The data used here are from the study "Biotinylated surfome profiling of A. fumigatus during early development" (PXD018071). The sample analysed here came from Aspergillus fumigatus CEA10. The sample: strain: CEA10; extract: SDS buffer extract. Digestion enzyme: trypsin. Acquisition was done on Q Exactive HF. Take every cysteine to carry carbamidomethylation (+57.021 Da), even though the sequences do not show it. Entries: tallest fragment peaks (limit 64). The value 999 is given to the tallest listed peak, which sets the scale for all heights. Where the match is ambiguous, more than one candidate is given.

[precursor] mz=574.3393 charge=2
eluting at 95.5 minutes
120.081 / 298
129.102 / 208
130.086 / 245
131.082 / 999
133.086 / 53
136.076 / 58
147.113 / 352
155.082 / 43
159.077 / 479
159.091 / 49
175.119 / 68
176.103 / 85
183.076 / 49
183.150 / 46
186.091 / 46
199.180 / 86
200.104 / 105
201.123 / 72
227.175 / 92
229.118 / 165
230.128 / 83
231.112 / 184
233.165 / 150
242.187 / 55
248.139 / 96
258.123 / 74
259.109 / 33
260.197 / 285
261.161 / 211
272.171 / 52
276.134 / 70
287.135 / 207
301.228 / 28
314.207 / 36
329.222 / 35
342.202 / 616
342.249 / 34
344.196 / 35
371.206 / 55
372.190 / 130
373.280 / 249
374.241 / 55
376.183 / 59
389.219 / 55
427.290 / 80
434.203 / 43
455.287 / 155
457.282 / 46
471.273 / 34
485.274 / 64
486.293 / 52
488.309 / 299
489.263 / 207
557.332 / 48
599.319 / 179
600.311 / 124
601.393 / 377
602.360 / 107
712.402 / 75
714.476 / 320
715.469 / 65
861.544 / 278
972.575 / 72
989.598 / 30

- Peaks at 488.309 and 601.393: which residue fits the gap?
  The step is 113.084; leucine or isoleucine (L/I) has residue mass 113.084 and matches it.

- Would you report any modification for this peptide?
  The answer is no.

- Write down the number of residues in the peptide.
  The peptide has 10 residues.

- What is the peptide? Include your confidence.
  SAQFLLDLLK, 0.99

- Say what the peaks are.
  147.113: y1+ | 260.197: y2+ | 373.280: y3+ | 488.309: y4+ | 601.393: y5+ | 714.476: y6+ | 861.544: y7+ | 989.598: y8+ | 159.077: b2+ | 287.135: b3+ | 434.203: b4+ | 129.102: y1-H2O+ | 130.086: y1-NH3+ | 242.187: y2-H2O+ | 972.575: y8-NH3+ | 131.082: a2+ | 199.180: int(LL-CO) | 200.104: int(AQ) | 201.123: int(LD-CO) | 227.175: int(LL) | 229.118: int(LD) | 233.165: int(FL-CO) | 248.139: int(QF-CO) | 261.161: int(FL) | 276.134: int(QF) | 342.202: int(LLD) | 374.241: int(FLL) | 389.219: int(QFL) | 455.287: int(LLDL) | 120.081: immonium F